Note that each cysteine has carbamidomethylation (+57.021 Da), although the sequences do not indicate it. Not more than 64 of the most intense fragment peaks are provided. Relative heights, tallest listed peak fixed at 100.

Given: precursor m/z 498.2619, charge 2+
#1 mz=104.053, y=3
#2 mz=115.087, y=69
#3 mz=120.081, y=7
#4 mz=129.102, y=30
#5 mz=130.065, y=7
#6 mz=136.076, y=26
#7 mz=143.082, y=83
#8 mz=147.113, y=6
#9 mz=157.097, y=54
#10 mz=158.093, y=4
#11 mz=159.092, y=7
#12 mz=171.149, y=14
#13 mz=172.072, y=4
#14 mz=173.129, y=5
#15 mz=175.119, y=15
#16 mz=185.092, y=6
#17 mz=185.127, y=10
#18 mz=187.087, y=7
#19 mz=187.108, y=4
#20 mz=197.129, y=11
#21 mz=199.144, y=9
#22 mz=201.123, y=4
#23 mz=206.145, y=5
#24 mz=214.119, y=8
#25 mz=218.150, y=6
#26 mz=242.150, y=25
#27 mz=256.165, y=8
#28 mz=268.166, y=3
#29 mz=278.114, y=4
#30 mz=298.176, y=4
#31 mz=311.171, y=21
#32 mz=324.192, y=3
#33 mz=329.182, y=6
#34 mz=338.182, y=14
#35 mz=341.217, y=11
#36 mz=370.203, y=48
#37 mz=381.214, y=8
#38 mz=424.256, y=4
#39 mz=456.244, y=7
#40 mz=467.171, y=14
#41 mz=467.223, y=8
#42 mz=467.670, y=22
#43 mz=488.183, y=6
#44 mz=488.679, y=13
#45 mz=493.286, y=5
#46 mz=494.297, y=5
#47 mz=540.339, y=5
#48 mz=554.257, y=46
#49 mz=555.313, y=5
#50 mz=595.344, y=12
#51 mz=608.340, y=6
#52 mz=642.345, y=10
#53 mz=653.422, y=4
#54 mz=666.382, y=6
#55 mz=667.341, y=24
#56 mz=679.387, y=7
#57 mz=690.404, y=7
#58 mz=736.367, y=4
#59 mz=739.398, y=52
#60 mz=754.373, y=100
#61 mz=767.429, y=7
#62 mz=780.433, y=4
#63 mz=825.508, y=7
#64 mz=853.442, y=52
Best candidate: [Carbamyl]-VVSLSEYR
Probability: 99%
Modifications: carbamylation on the N-terminus; Calculated mass: 994.5084 Da; Matched intensity: 51%; From protein: Nucleolar protein 56 (NOP56, O00567); Location: 271-278; Protein's organism: Homo sapiens; Observed mass: 994.509 Da
Fragment ions: 115.087 -> a1 | 136.076 -> immonium Y | 143.082 -> b1 | 158.093 -> y1-17 | 173.129 -> int. SL-28 | 175.119 -> y1 | 187.108 -> int. VS | 201.123 -> int. SL | 242.150 -> b2 | 311.171 -> b3-18 | 329.182 -> b3 | 338.182 -> y2 | 424.256 -> b4-18 | 467.223 -> y3 | 554.257 -> y4 | 667.341 -> y5 | 736.367 -> y6-18 | 754.373 -> y6 | 853.442 -> y7

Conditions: Organism(s): Homo sapiens. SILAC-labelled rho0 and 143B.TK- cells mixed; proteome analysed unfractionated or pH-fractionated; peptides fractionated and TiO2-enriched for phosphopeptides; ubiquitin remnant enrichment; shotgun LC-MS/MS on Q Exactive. Sample conditions: material: cells; strain: 143B.TK- and its rho0 derivative (mixed); method: SILAC labelling, Q Exactive; silac mix: rho0 cells versus parental 143B.TK- cells. Peptides were generated by digestion with trypsin. Fragmentation | HCD.